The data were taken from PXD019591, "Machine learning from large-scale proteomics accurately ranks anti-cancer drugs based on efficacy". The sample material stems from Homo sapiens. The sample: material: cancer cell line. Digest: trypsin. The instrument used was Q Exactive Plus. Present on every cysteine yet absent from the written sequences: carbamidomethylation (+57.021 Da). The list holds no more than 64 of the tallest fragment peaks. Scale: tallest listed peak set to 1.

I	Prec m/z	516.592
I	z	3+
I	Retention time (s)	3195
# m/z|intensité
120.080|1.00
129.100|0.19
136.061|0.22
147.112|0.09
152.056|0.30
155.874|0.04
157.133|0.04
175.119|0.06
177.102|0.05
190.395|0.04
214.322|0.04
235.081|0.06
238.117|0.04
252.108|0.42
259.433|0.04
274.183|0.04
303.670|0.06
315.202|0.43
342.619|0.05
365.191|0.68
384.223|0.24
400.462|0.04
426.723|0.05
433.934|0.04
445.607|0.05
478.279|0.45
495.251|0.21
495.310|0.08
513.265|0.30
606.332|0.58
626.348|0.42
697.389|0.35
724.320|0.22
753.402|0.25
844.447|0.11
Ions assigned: [(147.112, "y1 +K"), (315.202, "y3 +PA"), (724.320, "y6 +LES[Phospho]"), (252.108, "b2 +NH"), (365.191, "b3 +L"), (478.279, "b4 +L"), (606.332, "b5 +Q"), (303.670, "b5^2"), (753.402, "b6 +F"), (129.100, "y1-H2O"), (384.223, "y4-H3PO4"), (513.265, "y5-H3PO4"), (626.348, "y6-H3PO4"), (697.389, "y7-H3PO4"), (844.447, "y8-H3PO4"), (235.081, "b2-NH3"), (120.080, "Imm-F")]
Ranked matches:
1. NHLLQFALES[Phospho]PAK (confidence 0.99)
Chemical formula: C67H107N18O22P; Calculated mass: 1546.7545 Da; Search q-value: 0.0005; Precursor neutral mass: 1546.754 Da